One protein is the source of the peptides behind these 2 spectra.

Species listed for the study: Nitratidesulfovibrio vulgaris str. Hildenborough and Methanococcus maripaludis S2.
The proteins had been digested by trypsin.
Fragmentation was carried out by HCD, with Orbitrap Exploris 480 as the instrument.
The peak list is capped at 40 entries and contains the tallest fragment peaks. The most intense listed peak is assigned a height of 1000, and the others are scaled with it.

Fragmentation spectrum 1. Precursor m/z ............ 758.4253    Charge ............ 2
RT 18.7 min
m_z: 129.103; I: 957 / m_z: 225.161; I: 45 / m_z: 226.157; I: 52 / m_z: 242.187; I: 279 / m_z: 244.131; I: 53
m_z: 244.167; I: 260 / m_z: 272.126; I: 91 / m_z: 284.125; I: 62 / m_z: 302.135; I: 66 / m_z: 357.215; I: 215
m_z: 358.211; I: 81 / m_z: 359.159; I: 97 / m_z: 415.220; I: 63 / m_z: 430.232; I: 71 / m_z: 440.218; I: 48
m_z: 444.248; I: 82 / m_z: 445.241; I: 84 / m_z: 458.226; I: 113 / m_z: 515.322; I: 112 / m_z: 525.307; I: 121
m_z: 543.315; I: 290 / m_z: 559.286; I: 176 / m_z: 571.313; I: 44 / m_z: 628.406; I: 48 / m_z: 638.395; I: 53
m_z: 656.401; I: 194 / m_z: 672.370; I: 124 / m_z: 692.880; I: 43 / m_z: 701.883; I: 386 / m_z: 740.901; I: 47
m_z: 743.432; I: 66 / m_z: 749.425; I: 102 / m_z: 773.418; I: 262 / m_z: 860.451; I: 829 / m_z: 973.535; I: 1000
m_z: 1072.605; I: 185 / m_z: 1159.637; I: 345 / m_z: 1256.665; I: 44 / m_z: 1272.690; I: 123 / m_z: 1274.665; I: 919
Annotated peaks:
y1-18: 129.103
b2-17: 225.161
y2-18: 226.157
b2: 242.187
int(KD): 244.131
y2: 244.167
int(DSV-18): 284.125
int(DSV): 302.135
b3: 357.215
y3: 358.211
int(DSVL): 415.220
int(KDSV): 430.232
b4: 444.248
y4: 445.241
a5: 515.322
b5-18: 525.307
b5: 543.315
y5: 559.286
b11-17(2+): 571.313
a6: 628.406
b6-18: 638.395
b6: 656.401
y6: 672.370
y13-18(2+): 692.880
y13(2+): 701.883
b7: 743.432
parent-18(2+): 749.425
y7: 773.418
y8: 860.451
y9: 973.535
y10: 1072.605
y11: 1159.637
y12-18: 1256.665
b12: 1272.690
y12: 1274.665
Leading candidate: LKDSVLSTINSNPK
ID confidence: confident, 99%

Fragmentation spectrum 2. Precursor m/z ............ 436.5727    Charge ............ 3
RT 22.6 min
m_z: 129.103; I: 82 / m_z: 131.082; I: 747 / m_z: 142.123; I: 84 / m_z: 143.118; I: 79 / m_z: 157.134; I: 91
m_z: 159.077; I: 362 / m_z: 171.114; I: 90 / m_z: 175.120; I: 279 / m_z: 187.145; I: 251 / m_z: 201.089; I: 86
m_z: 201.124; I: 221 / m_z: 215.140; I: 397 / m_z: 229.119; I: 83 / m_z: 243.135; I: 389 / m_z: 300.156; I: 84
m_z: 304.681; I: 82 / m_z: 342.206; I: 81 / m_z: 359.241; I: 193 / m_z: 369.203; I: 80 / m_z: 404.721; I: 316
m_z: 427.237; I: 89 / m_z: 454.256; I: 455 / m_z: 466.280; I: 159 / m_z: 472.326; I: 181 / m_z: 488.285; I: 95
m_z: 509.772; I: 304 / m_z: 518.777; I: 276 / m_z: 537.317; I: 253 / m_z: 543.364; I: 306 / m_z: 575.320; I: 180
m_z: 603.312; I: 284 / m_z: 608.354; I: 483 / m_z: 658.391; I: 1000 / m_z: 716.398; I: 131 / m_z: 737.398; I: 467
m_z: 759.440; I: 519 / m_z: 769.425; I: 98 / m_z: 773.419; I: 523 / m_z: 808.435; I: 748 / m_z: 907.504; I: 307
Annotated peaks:
a2: 131.082
int(VA-28): 143.118
b2: 159.077
int(VA): 171.114
y1: 175.120
int(AE): 201.089
int(EV-28): 201.124
int(EV): 229.119
int(LE): 243.135
int(EVA): 300.156
y5(2+): 304.681
int(LEV): 342.206
y6(2+): 369.203
y7(2+): 404.721
y8(2+): 454.256
y3: 466.280
y9-18(2+): 509.772
y9(2+): 518.777
y4: 537.317
y10(2+): 575.320
y5: 608.354
y6: 737.398
y7: 808.435
y8: 907.504
Leading candidate: SALEVAEAAYKR
ID confidence: confident, 99%
Probably co-isolated: LTDALALR (2+), giving b2 215.140, y3 359.241, y4 472.326, y5 543.364, y6 658.391, y7 759.440

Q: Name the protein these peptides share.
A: Type I secretion outer membrane protein, TolC family (DVU_1013, Q72DB6, Nitratidesulfovibrio vulgaris).

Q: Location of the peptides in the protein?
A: LKDSVLSTINSNPK (38-51), SALEVAEAAYKR (215-226).

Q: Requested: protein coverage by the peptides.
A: 6% of the sequence (26 out of 456 residues).